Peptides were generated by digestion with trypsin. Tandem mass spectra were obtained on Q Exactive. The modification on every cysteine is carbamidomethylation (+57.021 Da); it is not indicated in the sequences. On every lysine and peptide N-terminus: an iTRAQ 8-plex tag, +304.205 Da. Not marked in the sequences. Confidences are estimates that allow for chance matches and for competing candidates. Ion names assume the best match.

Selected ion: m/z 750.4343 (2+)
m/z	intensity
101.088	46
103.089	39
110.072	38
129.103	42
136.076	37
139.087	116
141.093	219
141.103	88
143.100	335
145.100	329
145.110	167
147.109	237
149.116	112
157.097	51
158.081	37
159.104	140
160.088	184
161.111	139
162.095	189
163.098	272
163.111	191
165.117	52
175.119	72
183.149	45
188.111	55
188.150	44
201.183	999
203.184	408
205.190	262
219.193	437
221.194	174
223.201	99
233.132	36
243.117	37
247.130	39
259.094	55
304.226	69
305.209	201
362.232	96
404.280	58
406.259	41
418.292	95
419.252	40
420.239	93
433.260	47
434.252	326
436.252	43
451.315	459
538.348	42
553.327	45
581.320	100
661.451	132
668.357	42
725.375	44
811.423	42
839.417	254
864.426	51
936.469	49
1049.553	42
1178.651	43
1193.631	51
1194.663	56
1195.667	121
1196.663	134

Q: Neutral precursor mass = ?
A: The calculation (m/z − 1.00728) × 2 returns 1498.854 Da.

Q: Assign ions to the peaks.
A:
y1	451.315
y3	661.451
b1	434.252
b2	581.320
b3	668.357
b4	725.375
b5	839.417
b6	936.469
b7	1049.553
a1	406.259
a2	553.327
a5	811.423
intact tag	305.209

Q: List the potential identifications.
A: EFSGNPIK
Confidence: near certain, 99%